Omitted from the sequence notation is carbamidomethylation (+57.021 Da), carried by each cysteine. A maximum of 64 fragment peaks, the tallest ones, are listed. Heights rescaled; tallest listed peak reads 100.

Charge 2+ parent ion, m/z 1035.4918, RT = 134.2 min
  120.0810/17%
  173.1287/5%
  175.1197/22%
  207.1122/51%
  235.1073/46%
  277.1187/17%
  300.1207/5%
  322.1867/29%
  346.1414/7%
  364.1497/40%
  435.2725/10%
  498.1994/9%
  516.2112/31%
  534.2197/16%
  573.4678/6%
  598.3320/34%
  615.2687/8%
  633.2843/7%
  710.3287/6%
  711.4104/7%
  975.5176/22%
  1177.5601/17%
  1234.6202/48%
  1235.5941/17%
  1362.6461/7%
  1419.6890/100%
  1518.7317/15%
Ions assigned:
175.12 y1 +R
322.19 y2 +F
435.27 y3 +I
598.33 y4 +Y
711.41 y5 +I
975.52 y7 +TY
1234.62 y10 +GSD
1362.65 y11 +Q
1419.69 y12 +G
1518.73 y13 +V
235.11 b2 +SF
364.15 b3 +E
346.14 b3-H2O
534.22 b5-H2O
633.28 b6-H2O
207.11 a2
277.12 FE internal
120.08 imm F
First choice: SFESTVGQGSDTYIYIFR
How sure: 0.99
PTMs: none; Molecular formula: C94H136N22O31; Calculated monoisotopic mass: 2068.9742 Da; Bond coverage: 12 of 17; Protein: Cation-dependent mannose-6-phosphate receptor (M6PR, P20645); Residues: 59-76; Organism: Homo sapiens; Precursor neutral mass: 2068.969 Da; Order not fixed by the main ion series: S1-F2, S4-T5, G9-D11, T12-Y13

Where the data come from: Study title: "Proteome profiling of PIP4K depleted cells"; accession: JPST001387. Taxon: Homo sapiens. Recorded for this sample: strain: U2OS; material: cells. Enzymatic digestion was performed using trypsin. Which instrument? Q Exactive.